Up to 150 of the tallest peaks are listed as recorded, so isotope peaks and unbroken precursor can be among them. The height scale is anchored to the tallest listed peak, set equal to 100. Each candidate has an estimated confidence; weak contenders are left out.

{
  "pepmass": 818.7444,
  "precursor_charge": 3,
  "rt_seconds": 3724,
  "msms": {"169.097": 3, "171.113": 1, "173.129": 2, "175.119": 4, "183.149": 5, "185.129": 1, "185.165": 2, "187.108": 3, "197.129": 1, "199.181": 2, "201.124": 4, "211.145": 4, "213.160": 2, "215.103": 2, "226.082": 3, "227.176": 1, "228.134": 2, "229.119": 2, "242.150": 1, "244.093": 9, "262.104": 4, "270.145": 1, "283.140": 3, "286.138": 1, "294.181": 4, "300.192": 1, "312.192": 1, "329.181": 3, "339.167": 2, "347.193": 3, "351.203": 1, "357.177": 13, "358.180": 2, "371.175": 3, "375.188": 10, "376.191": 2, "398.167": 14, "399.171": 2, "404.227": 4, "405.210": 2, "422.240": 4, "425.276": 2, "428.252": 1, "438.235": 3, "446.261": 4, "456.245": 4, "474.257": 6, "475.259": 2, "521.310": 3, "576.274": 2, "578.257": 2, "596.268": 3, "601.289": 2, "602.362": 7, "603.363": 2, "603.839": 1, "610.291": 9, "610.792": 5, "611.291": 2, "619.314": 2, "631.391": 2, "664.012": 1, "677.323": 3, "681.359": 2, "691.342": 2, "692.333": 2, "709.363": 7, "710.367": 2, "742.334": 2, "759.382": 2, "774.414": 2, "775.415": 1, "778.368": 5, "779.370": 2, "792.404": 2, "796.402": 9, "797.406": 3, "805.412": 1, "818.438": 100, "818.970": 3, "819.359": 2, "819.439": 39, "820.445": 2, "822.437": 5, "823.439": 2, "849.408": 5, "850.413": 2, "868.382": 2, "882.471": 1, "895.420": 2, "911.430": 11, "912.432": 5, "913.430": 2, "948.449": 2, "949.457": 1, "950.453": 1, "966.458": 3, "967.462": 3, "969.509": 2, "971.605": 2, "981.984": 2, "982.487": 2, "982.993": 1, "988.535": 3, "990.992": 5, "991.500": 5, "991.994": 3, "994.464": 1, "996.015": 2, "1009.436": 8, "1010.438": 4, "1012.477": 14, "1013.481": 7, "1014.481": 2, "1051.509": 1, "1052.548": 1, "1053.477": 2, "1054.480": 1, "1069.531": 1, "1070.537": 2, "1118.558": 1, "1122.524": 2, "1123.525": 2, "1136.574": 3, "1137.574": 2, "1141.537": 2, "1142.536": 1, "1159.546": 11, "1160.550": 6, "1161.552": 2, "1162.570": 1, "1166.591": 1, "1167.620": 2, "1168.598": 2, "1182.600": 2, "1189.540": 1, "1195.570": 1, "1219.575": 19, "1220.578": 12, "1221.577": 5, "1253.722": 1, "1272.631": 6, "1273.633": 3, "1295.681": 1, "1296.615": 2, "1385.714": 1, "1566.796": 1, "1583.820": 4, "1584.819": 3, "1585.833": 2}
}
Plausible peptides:
1. SSSLVPANDPTLLFTN[Deamidated]SGMVQFK (near certain)
Formula: C109H172N26O36S
Precursor error: -1.4 ppm
Share of listed intensity explained: 37%
From protein: Alanine--tRNA ligase (alaS, Q0K823)
Position in protein: 24-46
Taxon: Cupriavidus necator
Ions assigned: 1012.477 y9; 398.167 int PAND; 357.177 b4-H2O; 911.430 y8; 1159.546 y10; 375.188 b4; 244.093 b3-H2O; 796.402 y7; 1013.481 y9 13C; 474.257 b5; 1160.550 y10 13C; 1272.631 y11; 912.432 y8 13C; 990.992 y18++; 991.500 y18++ 13C; 404.227 y3-H2O; 456.245 b5-H2O; 294.181 y2; 1583.820 y14; 446.261 a5; 422.240 y3; 262.104 b3; 1584.819 y14 13C; 521.310 y4; 1273.633 y11 13C; 283.140 int PAN; 347.193 a4; 797.406 y7 13C; 991.994 y18++ 13C2; 596.268 int PANDPT; 1161.552 y10 13C2; 982.487 y18-H2O++ 13C; 399.171 int PAND 13C; 1014.481 y9 13C2; 1182.600 b12; 1141.537 y10-H2O; 358.180 b4-H2O 13C; 405.210 y3-NH3; 981.984 y18-H2O++; 792.404 y14++; 1585.833 y14 13C2; 376.191 b4 13C; 913.430 y8 13C2; 475.259 b5 13C; 425.276 int PTLL; 994.464 y9-H2O; 300.192 int SLV; 1051.509 b11-H2O; 1566.796 y14-NH3; 1142.536 y10-H2O 13C; 1295.681 b13; 312.192 int PTL; 982.993 y18-H2O++ 13C2; 1385.714 y12

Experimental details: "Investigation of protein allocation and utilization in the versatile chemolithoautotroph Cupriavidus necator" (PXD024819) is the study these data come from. organism=Cupriavidus necator H16. Recorded for this sample: strain: H16 (DSM 428); genome: GCA_000009285.2; material: whole cells; setting: chemostat steady state; medium: minimal medium, ammonium limitation (fructose carbon source); dilution rate: 0.25 per hour. Digestion of the proteins employed trypsin. Instrument: Q Exactive HF, HCD.